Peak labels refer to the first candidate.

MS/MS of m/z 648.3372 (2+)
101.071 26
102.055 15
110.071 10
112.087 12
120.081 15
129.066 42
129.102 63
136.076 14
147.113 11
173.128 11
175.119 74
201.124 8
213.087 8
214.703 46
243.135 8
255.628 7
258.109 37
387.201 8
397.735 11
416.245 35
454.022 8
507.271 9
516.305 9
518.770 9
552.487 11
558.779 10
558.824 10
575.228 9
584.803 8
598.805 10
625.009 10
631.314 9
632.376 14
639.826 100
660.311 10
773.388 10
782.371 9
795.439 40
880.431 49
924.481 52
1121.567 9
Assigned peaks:
175.119 y1
507.271 y4
880.431 y7
518.770 y8++
416.245 b3
1121.567 b9
639.826 precursor-NH3++
101.071 immonium Q
102.055 immonium E
112.087 immonium R-NH3
120.081 immonium F
Ranking:
#1 KMRPFEGFQR (90%)
Chemical formula: C58H90N18O14S
Calculated mass: 1294.6605 Da
Protein: Heterogeneous nuclear ribonucleoprotein U-like protein 1 (Hnrnpul1, Q8VDM6)
Position in protein: 518-527
Species: Mus musculus
Order not fixed by the main ion series: K1-M2, P4-E6, G7-Q9

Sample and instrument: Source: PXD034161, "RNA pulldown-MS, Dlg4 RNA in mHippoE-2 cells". The sample was prepared from Mus musculus. Biotinylated synthetic RNA baits (A or m6A) on streptavidin-agarose incubated with mHippoE-2 cell lysate, washed at least five times, eluted with free biotin; LC-MS/MS on Q Exactive HF. The sample: strain: mHippoE-2; material: hippocampal cell line lysate; extract: RNA pulldown, streptavidin-agarose, biotin elution. Peptides were generated by digestion with trypsin. Spectrometer: Q Exactive HF.